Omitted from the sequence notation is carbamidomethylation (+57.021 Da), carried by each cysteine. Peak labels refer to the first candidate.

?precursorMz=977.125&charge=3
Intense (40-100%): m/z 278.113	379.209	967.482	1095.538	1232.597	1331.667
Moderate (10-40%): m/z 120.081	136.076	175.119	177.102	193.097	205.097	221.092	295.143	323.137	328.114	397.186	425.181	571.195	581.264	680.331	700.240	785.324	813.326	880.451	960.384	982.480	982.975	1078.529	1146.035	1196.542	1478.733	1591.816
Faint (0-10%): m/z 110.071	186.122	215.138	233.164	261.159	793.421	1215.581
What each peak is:
110.071: imm(H)
120.081: imm(F)
136.076: imm(Y)
175.119: y1
177.102: int(GF-CO)
193.097: a2
205.097: int(GF)
215.138: int(IT)
221.092: b2
233.164: int(FI-CO)
261.159: int(FI)
278.113: b3
328.114: int(PDD)
379.209: y3
397.186: a4
425.181: b4
571.195: int(PDDGGE)
581.264: y5
680.331: y6
793.421: y7
880.451: y8
967.482: y9
982.480: y18++
982.975: y18++ 13C
1095.538: y10
1146.035: y21++
1196.542: y22++
1215.581: y11-NH3
1232.597: y11
1331.667: y12
1478.733: y13
1591.816: y14
Peptide candidates:
#1 GYGFITPDDGGEELFVHQSSIVSDGFR	99%
Calculated monoisotopic mass: 2928.3566 Da
Intensity explained: 89%
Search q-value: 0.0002
Neutral mass: 2928.353 Da

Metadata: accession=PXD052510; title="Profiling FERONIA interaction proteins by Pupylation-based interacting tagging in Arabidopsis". Source organism: Arabidopsis thaliana. The peptides result from digestion with trypsin. Instrument: Orbitrap Fusion Lumos (fragmentation by HCD).